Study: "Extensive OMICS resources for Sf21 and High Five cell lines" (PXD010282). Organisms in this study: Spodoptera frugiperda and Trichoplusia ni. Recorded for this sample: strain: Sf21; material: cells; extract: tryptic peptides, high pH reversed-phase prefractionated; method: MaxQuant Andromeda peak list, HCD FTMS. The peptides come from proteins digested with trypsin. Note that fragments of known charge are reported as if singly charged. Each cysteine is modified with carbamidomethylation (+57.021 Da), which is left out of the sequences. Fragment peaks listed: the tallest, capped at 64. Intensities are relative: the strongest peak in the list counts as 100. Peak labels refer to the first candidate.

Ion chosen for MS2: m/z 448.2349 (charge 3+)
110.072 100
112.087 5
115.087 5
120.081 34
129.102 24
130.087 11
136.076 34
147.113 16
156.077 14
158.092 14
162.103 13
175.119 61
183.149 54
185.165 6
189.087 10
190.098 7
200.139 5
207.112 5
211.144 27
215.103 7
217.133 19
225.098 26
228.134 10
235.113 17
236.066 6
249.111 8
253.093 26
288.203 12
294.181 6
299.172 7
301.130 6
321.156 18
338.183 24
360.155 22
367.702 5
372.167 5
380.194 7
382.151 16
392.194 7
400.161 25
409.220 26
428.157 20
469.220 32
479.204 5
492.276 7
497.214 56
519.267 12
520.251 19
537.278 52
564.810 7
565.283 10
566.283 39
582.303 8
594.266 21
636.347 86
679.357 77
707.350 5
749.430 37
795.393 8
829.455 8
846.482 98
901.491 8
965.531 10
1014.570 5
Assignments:
110.072 → immonium H
846.482 → y(7)
636.347 → y(5)
679.357 → a(6)
175.119 → y(1)
497.214 → b(4)
183.149 → internal PL-CO
537.278 → y(4)
749.430 → y(6)
136.076 → immonium Y
120.081 → immonium F
469.220 → a(4)
211.144 → internal PL
253.093 → internal DH
409.220 → y(3)
225.098 → internal DH-CO
400.161 → internal FDH
338.183 → y(2)
360.155 → b(3)
594.266 → b(5)
520.251 → y(4)-NH3
217.133 → a(2)
321.156 → y(2)-NH3
158.092 → y(1)-NH3
519.267 → y(4)-H2O
228.134 → internal VQ
829.455 → y(7)-NH3
249.111 → b(4)²⁺
392.194 → y(3)-NH3
299.172 → internal VQA
492.276 → y(8)²⁺
112.087 → immonium R-NH3
479.204 → b(4)-H2O
707.350 → b(6)
200.139 → internal VQ-CO
Best hit: PFDHPLVQAYR
Confidence in the match: 99%
Modifications: none; Elemental formula: C63H91N17O16; Backbone bonds with an ion: 8 of 10; Observed mass: 1341.683 Da; Order taken from the database: P1-D3